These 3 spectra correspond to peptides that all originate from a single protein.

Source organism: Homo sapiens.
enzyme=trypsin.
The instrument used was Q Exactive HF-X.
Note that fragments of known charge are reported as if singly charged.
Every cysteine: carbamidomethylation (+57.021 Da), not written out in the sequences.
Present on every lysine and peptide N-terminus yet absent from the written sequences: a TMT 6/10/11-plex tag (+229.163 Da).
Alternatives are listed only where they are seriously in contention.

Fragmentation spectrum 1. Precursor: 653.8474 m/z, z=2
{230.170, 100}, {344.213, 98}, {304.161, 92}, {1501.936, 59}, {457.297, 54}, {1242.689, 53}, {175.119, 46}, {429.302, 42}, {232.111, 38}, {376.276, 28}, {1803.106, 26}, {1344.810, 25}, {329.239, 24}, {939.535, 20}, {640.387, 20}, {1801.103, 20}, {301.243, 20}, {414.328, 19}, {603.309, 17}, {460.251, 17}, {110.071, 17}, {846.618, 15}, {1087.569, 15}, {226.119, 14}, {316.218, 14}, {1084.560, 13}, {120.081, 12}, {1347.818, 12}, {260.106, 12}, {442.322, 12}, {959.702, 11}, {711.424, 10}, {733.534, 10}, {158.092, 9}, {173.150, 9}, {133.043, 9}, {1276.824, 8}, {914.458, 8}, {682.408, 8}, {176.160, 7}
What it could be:
- VIM[Oxidation]DALDER - 0.99
Fragment assignments:
ion	m/z
y1-NH3	158.092
y1	175.119
intact tag	230.170
a1	301.243
y2	304.161
b1	329.239
a2	414.328
b2	442.322
y5	603.309
b4-CH4SO	640.387
b5-CH4SO	711.424
y8-CH4SO	914.458
b7-CH4SO	939.535

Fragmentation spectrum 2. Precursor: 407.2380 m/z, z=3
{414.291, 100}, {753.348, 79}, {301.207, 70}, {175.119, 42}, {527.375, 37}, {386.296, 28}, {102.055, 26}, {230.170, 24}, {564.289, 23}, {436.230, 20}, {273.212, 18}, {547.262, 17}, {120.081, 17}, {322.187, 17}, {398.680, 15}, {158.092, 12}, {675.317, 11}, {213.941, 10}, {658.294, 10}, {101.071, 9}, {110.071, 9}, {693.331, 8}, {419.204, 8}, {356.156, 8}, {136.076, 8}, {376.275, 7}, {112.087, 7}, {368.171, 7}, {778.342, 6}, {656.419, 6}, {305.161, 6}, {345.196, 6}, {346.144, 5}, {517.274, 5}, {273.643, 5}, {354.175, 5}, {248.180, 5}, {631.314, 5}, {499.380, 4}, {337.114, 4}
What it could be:
- AILEQNFR - 0.99
Fragment assignments:
ion	m/z
imm. Q	101.071
imm. E	102.055
imm. R-NH3	112.087
imm. F	120.081
y1-NH3	158.092
y1	175.119
intact tag	230.170
a1	273.212
b1	301.207
y2-NH3	305.161
y2	322.187
a2	386.296
b2	414.291
y3-NH3	419.204
y3	436.230
a3	499.380
b3	527.375
y4-NH3	547.262
y4	564.289
b4	656.419
y5-H2O	675.317
y5	693.331

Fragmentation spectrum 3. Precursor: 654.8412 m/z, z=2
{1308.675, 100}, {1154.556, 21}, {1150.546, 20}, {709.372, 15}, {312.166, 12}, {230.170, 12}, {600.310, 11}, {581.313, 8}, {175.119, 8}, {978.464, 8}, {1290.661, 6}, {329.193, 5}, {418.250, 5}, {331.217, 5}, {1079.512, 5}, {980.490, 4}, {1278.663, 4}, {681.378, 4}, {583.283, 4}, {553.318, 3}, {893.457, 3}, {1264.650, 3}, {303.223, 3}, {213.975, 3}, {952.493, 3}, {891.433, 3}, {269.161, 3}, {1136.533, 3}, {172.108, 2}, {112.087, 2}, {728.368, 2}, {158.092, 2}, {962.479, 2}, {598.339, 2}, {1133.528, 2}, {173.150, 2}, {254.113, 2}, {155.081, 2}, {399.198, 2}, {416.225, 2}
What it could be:
- TSYQPSSPGR - 0.99
Fragment assignments:
ion	m/z
imm. R-NH3	112.087
y1-NH3	158.092
y1	175.119
intact tag	230.170
a1	303.223
y3-NH3	312.166
y3	329.193
b1	331.217
y4-NH3	399.198
y4	416.225
b2	418.250
a3	553.318
b3	581.313
y6-NH3	583.283
y6	600.310
a4	681.378
b4	709.372
y7	728.368
y8	891.433
b6	893.457
a7	952.493
b7-H2O	962.479
y9	978.464
b7	980.490
prec	1308.675

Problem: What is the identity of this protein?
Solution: Tripartite motif-containing protein 29 (TRIM29, Q14134).

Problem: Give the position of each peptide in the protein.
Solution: AILEQNFR (308-315), VIMDALDER (345-353), TSYQPSSPGR (483-492).

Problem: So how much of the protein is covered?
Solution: 27/588 residues (5%).